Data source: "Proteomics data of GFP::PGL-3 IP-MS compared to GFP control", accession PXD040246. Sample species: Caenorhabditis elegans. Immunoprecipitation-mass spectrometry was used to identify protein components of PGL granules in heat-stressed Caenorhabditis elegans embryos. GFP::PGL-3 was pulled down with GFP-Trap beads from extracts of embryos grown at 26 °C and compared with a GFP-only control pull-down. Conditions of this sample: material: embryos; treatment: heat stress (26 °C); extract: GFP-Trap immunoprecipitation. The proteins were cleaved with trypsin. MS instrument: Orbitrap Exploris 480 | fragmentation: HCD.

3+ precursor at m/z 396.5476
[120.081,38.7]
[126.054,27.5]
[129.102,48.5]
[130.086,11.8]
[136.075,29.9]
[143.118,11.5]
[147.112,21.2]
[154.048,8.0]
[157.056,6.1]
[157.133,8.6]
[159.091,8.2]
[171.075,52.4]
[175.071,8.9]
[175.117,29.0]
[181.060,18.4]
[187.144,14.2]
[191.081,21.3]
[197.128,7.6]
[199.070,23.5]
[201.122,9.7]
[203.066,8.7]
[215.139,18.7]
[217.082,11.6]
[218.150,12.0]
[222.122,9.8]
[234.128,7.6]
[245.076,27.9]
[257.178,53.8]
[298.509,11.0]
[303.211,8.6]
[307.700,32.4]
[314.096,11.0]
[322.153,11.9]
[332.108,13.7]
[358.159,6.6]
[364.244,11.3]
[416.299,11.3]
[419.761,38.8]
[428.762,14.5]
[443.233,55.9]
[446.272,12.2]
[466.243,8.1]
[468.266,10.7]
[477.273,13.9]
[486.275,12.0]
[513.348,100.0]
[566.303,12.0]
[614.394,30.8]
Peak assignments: 175.117 (y1+ +R); 303.211 (y2+ +K); 416.299 (y3+ +L); 513.348 (y4+ +P); 257.178 (y4++); 614.394 (y5+ +T); 307.700 (y5++); 364.244 (y6++ +L); 428.762 (y7++ +E); 486.275 (y8++ +D); 217.082 (b2+ +ES); 332.108 (b3+ +D); 419.761 (y7-H2O++); 477.273 (y8-H2O++); 199.070 (b2-H2O+); 314.096 (b3-H2O+); 175.071 (internal-SD-CO); 187.144 (internal-LT-CO); 197.128 (internal-LT-H2O); 203.066 (internal-SD); 215.139 (internal-LT); 245.076 (internal-DE); 358.159 (internal-DEL)
Possible sequences: {"ESDELTPLKR": "99%"}
Mods: none
Elemental formula: C50H86N14O19
Precursor error: +1.3 ppm
Matched intensity: 52%
Bond coverage: 8 of 9
Species: Caenorhabditis elegans